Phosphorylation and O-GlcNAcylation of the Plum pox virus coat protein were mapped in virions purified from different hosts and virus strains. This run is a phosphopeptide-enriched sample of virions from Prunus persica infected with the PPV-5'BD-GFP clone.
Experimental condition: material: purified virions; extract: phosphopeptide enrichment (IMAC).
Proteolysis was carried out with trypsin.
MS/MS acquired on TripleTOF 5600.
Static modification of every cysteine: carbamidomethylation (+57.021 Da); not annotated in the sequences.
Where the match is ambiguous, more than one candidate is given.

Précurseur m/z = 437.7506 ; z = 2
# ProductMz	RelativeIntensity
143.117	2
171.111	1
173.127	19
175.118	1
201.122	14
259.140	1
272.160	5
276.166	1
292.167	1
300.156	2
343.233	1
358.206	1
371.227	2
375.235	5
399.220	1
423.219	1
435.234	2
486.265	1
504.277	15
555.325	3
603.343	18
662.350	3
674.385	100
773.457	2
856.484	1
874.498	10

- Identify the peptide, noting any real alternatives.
  TVAVEVTR (confidence 99%)

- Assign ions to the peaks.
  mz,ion
674.385,y6
173.127,a2
603.343,y5
504.277,y4
201.122,b2
874.498,precursor
272.160,b3
375.235,y3
300.156,internal AVE
773.457,y7
371.227,b4
143.117,internal VA-28
171.111,internal VA
276.166,y2
259.140,y2-17
486.265,y4-18
343.233,a4
175.118,y1
399.220,internal VAVE
358.206,y3-17

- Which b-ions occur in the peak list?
  b2, b3 and b4.

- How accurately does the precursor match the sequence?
  Compared with the calculated m/z (437.7533), the error amounts to -6.1 ppm.

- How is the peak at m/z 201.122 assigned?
  The annotation at m/z 201.122 is b2, which stands for the first 2 residues (TV), charge 1+.